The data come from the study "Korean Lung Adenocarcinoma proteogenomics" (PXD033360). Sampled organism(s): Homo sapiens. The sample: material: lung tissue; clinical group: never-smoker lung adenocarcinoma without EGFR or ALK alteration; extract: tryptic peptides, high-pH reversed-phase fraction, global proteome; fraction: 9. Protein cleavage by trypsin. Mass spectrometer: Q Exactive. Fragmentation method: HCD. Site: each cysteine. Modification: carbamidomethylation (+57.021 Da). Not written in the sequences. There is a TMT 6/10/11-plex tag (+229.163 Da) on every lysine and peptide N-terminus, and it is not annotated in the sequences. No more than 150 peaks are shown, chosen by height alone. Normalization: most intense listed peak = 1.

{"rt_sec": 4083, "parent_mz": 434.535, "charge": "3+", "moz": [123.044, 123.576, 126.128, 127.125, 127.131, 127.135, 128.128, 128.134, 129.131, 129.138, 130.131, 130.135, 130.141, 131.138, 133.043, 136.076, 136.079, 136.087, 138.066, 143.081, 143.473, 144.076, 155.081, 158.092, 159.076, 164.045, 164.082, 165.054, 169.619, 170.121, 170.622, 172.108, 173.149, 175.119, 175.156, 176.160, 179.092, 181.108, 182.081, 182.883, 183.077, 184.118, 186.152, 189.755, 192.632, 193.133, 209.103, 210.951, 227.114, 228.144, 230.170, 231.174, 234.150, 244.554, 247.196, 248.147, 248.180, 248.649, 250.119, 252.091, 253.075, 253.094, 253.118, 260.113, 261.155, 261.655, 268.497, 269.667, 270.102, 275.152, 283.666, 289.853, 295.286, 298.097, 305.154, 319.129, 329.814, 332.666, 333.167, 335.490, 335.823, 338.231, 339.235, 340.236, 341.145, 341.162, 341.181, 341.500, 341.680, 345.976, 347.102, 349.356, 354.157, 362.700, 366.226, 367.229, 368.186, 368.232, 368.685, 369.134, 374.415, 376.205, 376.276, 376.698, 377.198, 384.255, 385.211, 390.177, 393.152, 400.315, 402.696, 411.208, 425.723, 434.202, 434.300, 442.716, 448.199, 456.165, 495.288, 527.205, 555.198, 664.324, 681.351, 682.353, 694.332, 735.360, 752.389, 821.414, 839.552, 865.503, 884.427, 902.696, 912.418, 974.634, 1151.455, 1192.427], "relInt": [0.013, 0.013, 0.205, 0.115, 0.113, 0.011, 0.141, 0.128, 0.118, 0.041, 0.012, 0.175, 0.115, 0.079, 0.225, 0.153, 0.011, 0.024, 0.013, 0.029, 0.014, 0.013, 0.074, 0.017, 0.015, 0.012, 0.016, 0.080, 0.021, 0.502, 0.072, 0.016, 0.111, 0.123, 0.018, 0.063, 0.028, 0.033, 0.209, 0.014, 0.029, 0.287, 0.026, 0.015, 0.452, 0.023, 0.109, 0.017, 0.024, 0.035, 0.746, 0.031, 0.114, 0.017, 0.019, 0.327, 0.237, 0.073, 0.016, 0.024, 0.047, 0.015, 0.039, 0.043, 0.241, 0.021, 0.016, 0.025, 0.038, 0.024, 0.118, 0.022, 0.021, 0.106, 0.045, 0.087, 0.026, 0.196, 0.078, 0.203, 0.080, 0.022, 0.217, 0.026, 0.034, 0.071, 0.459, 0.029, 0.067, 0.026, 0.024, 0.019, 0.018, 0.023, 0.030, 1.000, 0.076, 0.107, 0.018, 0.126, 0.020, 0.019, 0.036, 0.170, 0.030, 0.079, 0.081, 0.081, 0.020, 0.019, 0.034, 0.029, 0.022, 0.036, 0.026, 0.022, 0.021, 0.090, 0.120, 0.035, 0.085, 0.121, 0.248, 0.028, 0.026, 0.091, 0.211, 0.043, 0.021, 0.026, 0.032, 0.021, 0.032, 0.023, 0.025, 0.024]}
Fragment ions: 182.08 is y1, 253.12 is y2, 390.18 is y3, 367.23 is b1, 184.12 is b1++, 495.29 is b2, 248.15 is b2++, 283.67 is b3++, 681.35 is b4, 341.18 is b4++, 752.39 is b5, 376.70 is b5++, 912.42 is b6, 275.15 is b3-NH3++, 664.32 is b4-NH3, 332.67 is b4-NH3++, 735.36 is b5-NH3, 368.19 is b5-NH3++, 448.20 is b6-NH3++, 339.24 is a1, 884.43 is a6, 181.11 is int(HA-CO), 209.10 is int(HA), 270.10 is int(CH-CO), 298.10 is int(CH), 347.10 is int(DAC), 369.13 is int(ACH), 133.04 is C(cam) immonium, 136.08 is Y immonium, 230.17 is tag ion, 126.13 is reporter, 127.13 is reporter, 127.13 is reporter, 127.14 is reporter, 128.13 is reporter, 128.13 is reporter, 129.13 is reporter, 129.14 is reporter, 130.13 is reporter, 130.14 is reporter, 130.14 is reporter, 131.14 is reporter, 231.17 is tag ion 13C, 248.65 is b2++ 13C, 333.17 is b4-NH3++ 13C, 340.24 is a1 13C, 341.68 is b4++ 13C, 368.23 is b1 13C, 368.69 is b5-NH3++ 13C, 377.20 is b5++ 13C, 682.35 is b4 13C
Top candidate: HQADACHAY (99%)
Share of listed intensity explained: 63%
Cleavages seen: 8 of 8
Neutral mass: 1300.583 Da
Termini: one end was not made by the enzyme
Residues the ladder does not order: none